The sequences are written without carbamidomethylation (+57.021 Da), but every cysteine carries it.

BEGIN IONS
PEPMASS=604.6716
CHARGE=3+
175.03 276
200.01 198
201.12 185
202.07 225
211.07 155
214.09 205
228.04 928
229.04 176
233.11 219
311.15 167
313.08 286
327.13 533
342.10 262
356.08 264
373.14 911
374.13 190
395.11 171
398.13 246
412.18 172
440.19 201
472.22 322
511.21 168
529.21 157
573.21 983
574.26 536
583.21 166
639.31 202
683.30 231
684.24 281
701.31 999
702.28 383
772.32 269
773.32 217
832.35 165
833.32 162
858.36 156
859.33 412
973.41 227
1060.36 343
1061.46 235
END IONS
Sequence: LNVLAQISNSAQTVPTR (prob. 99%)
Formula: C77H134N24O26; Explained intensity: 71%; Bond coverage: 14 of 16; Protein's organism: Trichodesmium erythraeum; Order not shown by the fragments: L1-N2, P15-T16
Fragment assignments:
ion	m/z
y1	175.03
y3	373.14
y4	472.22
y5	573.21
y6	701.31
y7	772.32
y8	859.33
y9	973.41
y10	1060.36
b2	228.04
b3	327.13
b4	440.19
b5	511.21
b6	639.31
y3-NH3	356.08
y6-H2O	683.30
y6-NH3	684.24
b2-NH3	211.07
a2	200.01
a4	412.18
y3 iso1	374.13
y6 iso1	702.28
y10 iso1	1061.46

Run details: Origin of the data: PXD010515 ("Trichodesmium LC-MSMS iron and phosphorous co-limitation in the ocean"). The sample material stems from Trichodesmium erythraeum IMS101. Sample details: strain: IMS101. Digestion: trypsin. Spectra were acquired on Orbitrap Fusion. The fragment scans are low resolution (about ±0.5 m/z).